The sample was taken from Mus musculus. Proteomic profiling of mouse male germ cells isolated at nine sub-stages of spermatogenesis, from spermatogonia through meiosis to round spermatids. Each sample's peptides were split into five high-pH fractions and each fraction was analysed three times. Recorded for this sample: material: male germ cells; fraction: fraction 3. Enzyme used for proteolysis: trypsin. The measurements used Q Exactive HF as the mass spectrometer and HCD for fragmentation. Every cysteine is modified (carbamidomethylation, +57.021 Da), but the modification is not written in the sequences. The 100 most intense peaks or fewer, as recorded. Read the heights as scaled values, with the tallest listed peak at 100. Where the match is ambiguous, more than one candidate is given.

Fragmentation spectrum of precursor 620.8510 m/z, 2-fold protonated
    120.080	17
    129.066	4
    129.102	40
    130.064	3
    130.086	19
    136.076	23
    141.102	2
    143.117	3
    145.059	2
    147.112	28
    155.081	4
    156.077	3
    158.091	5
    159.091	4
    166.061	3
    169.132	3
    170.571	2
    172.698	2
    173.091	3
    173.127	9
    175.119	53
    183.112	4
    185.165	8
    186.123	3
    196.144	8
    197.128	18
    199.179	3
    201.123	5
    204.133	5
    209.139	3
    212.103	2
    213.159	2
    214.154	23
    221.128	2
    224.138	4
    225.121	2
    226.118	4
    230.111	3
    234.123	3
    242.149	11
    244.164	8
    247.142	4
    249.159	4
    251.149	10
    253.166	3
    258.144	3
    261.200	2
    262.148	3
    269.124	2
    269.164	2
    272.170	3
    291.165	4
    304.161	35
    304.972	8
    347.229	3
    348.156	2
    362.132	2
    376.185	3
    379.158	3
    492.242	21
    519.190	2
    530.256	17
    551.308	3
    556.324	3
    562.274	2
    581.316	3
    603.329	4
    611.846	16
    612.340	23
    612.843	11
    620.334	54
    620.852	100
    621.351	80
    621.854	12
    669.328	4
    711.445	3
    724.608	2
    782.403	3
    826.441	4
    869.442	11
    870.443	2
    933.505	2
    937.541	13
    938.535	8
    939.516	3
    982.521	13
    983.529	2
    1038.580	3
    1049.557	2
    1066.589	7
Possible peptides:
- QLLSLRPEER, 90%
Modifications: none | Formula: C53H93N17O17 | Precursor mass error: -4.9 ppm | Intensity explained: 50% | Cleavages seen: 4 of 9 | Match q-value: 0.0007 | Residues whose order the peaks leave open: Q1-L2, L3-R6, P7-E8
Ions assigned:
y1-NH3: 158.091
y1: 175.119
a2: 214.154
b2-H2O: 224.138
b2-NH3: 225.121
b2: 242.149
y2: 304.161
y4: 530.256
prec-H2O 2+: 611.846
prec-NH3 2+: 612.340
prec-NH3 2+ iso1: 612.843
prec 2+: 620.852
prec 2+ iso1: 621.351
prec 2+ iso2: 621.854
y5-NH3: 669.328
b6: 711.445
y7-NH3: 869.442
y7-NH3 iso1: 870.443
b8: 937.541
y8-NH3: 982.521
y8-NH3 iso1: 983.529
b9-NH3: 1049.557
b9: 1066.589